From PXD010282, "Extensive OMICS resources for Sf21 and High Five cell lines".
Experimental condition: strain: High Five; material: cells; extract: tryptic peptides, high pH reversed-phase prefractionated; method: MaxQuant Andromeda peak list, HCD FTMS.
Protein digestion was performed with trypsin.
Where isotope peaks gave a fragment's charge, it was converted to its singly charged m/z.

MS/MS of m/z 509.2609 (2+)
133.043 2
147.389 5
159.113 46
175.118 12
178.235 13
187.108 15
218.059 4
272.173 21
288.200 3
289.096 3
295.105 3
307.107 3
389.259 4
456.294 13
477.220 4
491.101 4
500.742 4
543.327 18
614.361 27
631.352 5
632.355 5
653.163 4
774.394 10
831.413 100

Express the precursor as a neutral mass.
M = (m/z − 1.00728) × 2 = 1016.507 Da.

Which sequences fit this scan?
SVGC(+57.02)ASPALR (prob. 0.99)

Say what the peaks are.
175.118 is y1, 288.200 is y2, 456.294 is y4, 543.327 is y5, 614.361 is y6, 774.394 is y7, 831.413 is y8, 187.108 is b2, 159.113 is a2, 500.742 is precursor-17^2+, 218.059 is int GC(+57.02), 289.096 is int GC(+57.02)A, 133.043 is imm C(cam)